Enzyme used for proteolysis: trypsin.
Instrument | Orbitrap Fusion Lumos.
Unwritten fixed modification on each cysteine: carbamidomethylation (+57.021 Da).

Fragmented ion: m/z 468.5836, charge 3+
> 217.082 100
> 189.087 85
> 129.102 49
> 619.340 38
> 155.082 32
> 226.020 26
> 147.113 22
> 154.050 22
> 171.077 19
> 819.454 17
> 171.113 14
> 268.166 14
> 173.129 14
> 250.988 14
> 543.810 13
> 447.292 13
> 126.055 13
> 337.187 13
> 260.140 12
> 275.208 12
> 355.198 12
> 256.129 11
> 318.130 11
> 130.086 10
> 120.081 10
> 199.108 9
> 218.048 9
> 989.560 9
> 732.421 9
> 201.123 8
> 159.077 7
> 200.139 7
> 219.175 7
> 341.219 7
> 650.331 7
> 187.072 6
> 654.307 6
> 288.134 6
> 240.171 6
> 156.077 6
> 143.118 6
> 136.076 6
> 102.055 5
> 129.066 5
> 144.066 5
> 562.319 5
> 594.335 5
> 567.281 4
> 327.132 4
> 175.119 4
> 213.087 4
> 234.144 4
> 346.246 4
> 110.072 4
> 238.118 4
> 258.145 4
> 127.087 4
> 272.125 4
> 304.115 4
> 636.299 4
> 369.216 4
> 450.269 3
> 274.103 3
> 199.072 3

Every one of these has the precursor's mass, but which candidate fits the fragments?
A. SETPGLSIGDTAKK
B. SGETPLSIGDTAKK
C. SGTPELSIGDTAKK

A, SETPGLSIGDTAKK. The b and y ions that match come to 13 for A, 9 for B and 8 for C.

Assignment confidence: 0.99
Assignments: 147.11 (y1) | 275.21 (y2) | 346.25 (y3) | 447.29 (y4) | 562.32 (y5) | 619.34 (y6) | 732.42 (y7) | 819.45 (y8) | 989.56 (y10) | 543.81 (y11++) | 594.34 (y12++) | 217.08 (b2) | 318.13 (b3) | 129.10 (y1-H2O) | 130.09 (y1-NH3) | 199.07 (b2-H2O) | 567.28 (b6-H2O) | 654.31 (b7-H2O) | 189.09 (a2) | 127.09 (int. PG-CO) | 143.12 (int. GL-CO) | 155.08 (int. PG) | 171.11 (int. GL) | 173.13 (int. LS-CO) | 199.11 (int. TP) | 200.14 (int. AK) | 201.12 (int. LS) | 238.12 (int. TPG-H2O) | 256.13 (int. TPG) | 258.15 (int. GLS) | 268.17 (int. PGL) | 274.10 (int. GDT) | 355.20 (int. PGLS) | 369.22 (int. TPGL) | 102.06 (imm E)